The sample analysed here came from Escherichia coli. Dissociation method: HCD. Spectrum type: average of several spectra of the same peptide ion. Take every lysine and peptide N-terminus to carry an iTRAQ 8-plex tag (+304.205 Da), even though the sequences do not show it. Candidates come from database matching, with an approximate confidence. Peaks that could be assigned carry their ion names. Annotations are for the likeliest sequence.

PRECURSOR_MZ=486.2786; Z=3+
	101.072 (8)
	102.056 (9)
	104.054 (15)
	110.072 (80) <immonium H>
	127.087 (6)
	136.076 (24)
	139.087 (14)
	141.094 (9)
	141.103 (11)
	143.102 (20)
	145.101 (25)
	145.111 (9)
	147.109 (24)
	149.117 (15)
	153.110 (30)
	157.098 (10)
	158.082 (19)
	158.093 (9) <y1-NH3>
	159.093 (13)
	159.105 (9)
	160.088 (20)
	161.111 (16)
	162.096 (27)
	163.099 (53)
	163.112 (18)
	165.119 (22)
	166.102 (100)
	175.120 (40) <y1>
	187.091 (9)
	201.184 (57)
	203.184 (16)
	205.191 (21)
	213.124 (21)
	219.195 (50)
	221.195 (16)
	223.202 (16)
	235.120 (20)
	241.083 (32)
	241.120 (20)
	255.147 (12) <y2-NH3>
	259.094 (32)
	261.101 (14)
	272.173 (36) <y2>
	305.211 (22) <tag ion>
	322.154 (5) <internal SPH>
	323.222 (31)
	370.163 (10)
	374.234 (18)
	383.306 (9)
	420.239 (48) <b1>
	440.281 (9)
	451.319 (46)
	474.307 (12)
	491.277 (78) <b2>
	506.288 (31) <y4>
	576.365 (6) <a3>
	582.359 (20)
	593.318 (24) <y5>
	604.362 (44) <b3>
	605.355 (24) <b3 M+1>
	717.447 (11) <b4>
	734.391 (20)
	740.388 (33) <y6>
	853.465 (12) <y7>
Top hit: N(deam)AIIFSPHPR - 99%
Molecular formula: C60[13C]7H105N18[15N]O17
Monoisotopic mass: 1455.8141 Da
Share of listed intensity explained: 33%
Bonds covered: 8 of 9
Stretches of unproven order: P7-H8